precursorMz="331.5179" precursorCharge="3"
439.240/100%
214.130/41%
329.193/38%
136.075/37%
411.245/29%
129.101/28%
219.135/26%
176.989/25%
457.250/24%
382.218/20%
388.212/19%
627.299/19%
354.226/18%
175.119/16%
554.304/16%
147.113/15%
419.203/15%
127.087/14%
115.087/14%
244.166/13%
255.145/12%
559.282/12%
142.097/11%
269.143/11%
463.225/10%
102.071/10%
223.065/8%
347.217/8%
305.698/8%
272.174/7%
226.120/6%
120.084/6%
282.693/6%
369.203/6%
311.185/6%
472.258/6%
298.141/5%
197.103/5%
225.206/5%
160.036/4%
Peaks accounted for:
175.119 → y1
272.174 → y2
329.193 → y3
457.250 → y4
554.304 → y5
214.130 → b2
311.185 → b3
382.218 → b4
439.240 → b5
255.145 → y2-NH3
269.143 → y5-NH3^2+
197.103 → b2-NH3
354.226 → a4
411.245 → a5
226.120 → int(PQ)
Ranking: {"RGPAGPQGPR": 0.99}
Mods: none | Elemental formula: C41H69N17O12 | Calculated monoisotopic mass: 991.5312 Da | Precursor mass error: +0.7 ppm | Backbone bonds with an ion: 8 of 9 | Precursor neutral mass: 991.532 Da | Termini: one end was not made by the enzyme | Order taken from the database: R1-G2

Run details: The proteins were cleaved with trypsin.